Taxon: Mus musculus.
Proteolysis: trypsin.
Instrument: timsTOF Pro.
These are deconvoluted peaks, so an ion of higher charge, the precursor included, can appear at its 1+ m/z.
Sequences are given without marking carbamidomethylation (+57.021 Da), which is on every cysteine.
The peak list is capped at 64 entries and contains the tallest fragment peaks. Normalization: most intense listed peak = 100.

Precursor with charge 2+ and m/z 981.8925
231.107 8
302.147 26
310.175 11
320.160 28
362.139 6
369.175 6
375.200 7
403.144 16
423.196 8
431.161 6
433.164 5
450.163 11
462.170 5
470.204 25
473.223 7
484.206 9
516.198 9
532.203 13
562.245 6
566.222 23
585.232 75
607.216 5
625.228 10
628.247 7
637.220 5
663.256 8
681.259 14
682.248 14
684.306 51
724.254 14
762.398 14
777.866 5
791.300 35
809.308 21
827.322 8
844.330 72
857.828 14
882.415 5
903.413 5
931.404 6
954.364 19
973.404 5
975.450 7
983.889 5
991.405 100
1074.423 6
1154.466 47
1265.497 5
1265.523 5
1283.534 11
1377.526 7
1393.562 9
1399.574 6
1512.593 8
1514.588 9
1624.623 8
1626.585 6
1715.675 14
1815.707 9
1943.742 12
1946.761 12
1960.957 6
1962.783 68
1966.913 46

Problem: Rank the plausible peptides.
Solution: FTAMDDQYFCVDCYK, 0.99

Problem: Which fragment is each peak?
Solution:
* 302.147 = b3-H2O+
* 310.175 = y2+
* 320.160 = b3+
* 470.204 = y3+
* 566.222 = b5+
* 585.232 = y4+
* 663.256 = b6-H2O+
* 681.259 = b6+
* 684.306 = y5+
* 791.300 = b7-H2O+
* 809.308 = b7+
* 827.322 = y6-NH3+
* 844.330 = y6+
* 857.828 = y13++
* 954.364 = b8-H2O+
* 973.404 = y7-H2O+
* 991.405 = y7+
* 1154.466 = y8+
* 1265.497 = y9-NH3+
* 1512.593 = y11+
* 1626.585 = y12-NH3+
* 1815.707 = y14+

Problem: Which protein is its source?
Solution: Four and a half LIM domains 4 (Fhl4, Q8CDC8), residues 199 to 213.

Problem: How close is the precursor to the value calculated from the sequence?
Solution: Expected m/z 981.8890; deviation +3.6 ppm.

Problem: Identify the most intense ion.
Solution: Ion y7+ is the peak at m/z 991.405: the last 7 residues (FCVDCYK), charge 1+.

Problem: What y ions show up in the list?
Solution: y2, y3, y4, y5, y6, y7, y8, y11, y13 and y14.